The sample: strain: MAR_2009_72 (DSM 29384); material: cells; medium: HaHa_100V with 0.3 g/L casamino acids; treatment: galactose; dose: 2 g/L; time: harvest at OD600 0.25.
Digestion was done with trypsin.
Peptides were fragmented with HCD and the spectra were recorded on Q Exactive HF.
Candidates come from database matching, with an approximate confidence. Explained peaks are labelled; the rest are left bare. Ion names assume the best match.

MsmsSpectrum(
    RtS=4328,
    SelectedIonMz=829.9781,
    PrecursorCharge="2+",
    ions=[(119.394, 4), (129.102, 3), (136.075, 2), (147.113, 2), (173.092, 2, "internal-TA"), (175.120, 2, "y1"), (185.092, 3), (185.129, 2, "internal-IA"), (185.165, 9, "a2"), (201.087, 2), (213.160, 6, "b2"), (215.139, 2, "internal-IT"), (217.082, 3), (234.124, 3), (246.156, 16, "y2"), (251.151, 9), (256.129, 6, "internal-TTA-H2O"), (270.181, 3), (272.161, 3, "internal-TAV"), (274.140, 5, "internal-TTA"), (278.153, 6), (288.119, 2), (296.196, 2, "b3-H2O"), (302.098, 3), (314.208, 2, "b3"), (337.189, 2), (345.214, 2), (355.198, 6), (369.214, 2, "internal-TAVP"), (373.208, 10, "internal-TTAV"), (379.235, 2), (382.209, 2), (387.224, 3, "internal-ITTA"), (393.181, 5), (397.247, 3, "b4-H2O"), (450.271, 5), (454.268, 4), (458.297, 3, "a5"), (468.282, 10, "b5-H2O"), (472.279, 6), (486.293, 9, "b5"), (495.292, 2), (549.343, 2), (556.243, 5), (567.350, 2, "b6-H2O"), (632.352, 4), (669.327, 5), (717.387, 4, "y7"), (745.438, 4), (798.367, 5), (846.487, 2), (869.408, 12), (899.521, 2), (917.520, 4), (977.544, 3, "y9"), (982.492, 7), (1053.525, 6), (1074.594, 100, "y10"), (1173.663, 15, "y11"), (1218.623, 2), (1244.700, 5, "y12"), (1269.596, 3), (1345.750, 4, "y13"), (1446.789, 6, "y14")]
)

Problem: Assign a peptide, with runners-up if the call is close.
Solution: VITTAVPFLTIAADAR
How sure: 99%
Other candidates: nothing close

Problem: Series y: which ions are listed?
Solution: y1, y2, y7, y9, y10, y11, y12, y13 and y14.

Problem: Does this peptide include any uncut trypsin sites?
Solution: Count: 0.

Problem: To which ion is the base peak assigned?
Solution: m/z 1074.594 is y10: the last 10 residues (PFLTIAADAR), charge 1+.